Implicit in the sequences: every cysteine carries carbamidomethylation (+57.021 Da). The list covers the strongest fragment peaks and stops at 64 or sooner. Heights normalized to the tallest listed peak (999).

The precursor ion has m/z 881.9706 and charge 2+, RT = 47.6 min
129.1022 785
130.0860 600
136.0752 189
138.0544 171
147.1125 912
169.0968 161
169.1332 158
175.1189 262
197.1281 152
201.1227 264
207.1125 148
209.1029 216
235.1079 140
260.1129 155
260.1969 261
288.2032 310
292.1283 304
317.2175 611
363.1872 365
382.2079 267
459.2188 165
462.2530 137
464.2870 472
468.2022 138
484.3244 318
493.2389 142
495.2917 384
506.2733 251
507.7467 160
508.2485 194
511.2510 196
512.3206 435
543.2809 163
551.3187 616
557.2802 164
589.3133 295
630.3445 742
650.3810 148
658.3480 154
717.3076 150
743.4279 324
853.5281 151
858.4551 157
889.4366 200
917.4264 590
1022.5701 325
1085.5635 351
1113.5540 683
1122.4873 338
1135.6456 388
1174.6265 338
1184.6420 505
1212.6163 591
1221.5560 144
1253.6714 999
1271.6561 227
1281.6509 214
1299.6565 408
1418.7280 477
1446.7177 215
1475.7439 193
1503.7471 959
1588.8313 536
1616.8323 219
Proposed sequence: VTMTRPCAPVVSFGIK (prob. 0.99)
Mods: only the fixed ones
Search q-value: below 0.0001
Observed mass: 1761.927 Da
Fragment annotation:
| m/z | ion |
|---|---|
| 129.1022 | y1-H2O |
| 130.0860 | y1-NH3 |
| 147.1125 | y1 |
| 169.0968 | int(AP) |
| 169.1332 | int(PV-CO) |
| 197.1281 | int(PV) |
| 201.1227 | b2 |
| 207.1125 | int(SF-CO) |
| 235.1079 | int(SF) |
| 260.1969 | y2 |
| 292.1283 | int(SFG) |
| 317.2175 | y3 |
| 459.2188 | b8(2+) |
| 464.2870 | y4 |
| 507.7467 | b9(2+) |
| 508.2485 | b9(2+)+i |
| 551.3187 | y5 |
| 557.2802 | b10(2+) |
| 589.3133 | b5 |
| 650.3810 | y6 |
| 889.4366 | a8 |
| 917.4264 | b8 |
| 1085.5635 | a10 |
| 1113.5540 | b10 |
| 1174.6265 | y11 |
| 1212.6163 | b11 |
| 1271.6561 | a12 |
| 1281.6509 | b12-H2O |
| 1299.6565 | b12 |
| 1418.7280 | a13 |
| 1446.7177 | b13 |
| 1475.7439 | a14 |
| 1503.7471 | b14 |
| 1588.8313 | a15 |
| 1616.8323 | b15 |

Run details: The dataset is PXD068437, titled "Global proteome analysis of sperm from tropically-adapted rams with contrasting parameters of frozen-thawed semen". Material from Ovis aries was analysed. Sample details: strain: hair sheep. Digest: trypsin. For these measurements the instrument was Q Exactive Plus.